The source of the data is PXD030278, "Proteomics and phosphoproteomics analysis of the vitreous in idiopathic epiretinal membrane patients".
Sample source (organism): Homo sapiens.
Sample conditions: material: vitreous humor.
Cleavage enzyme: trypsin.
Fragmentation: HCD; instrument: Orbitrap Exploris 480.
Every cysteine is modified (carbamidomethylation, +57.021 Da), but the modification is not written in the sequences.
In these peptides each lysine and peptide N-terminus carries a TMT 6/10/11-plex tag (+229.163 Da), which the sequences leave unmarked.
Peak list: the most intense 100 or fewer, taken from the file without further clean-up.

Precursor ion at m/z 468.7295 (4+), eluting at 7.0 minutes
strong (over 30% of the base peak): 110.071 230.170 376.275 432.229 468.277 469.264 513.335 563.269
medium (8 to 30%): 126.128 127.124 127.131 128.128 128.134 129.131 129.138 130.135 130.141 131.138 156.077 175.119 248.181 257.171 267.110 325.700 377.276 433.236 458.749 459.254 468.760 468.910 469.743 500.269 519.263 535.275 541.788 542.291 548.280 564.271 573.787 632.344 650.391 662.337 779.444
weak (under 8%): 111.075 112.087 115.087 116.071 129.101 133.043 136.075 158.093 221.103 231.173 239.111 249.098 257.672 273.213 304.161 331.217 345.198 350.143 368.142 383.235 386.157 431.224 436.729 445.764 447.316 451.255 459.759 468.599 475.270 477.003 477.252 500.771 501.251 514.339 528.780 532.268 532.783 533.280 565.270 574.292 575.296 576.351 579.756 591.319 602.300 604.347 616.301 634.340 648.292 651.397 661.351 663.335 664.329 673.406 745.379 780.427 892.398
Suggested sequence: SDMVM(ox)M(ox)HEHHK
Reliability: 0.99
Could also be: n/a
Mods: oxidation on M5 and oxidation on M6; Chemical formula: C72[13C]8H128N20[15N]2O23S3; Theoretical neutral mass: 1870.8894 Da; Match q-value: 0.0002; Taxon: Homo sapiens; Observed mass: 1870.889 Da; Residues whose order the peaks leave open: S1-D2
Identified fragments:
imm. H	110.071
imm. H M+1	111.075
tag reporter	126.128
tag reporter	127.124
tag reporter	127.131
tag reporter	128.128
tag reporter	128.134
tag reporter	129.131
tag reporter	129.138
tag reporter	130.135
tag reporter	130.141
tag reporter	131.138
tag ion	230.170
tag ion M+1	231.173
internal HE-CO	239.111
internal HE-H2O	249.098
y2^2	257.171
y2^2 M+1	257.672
internal HE	267.110
y3^2	325.700
y1	376.275
y1 M+1	377.276
b2	432.229
b2 M+1	433.236
y5^2	458.749
y5^2 M+1	459.254
y5^2 M+2	459.759
y6-CH4SO^2	500.269
y6-CH4SO^2 M+1	500.771
y2	513.335
y2 M+1	514.339
y6^2	532.268
a3	535.275
b3	563.269
b3 M+1	564.271
b3 M+2	565.270
a4	634.340
y3	650.391
y3 M+1	651.397
b4	662.337
b4 M+1	663.335
b5-CH4SO	745.379
y4	779.444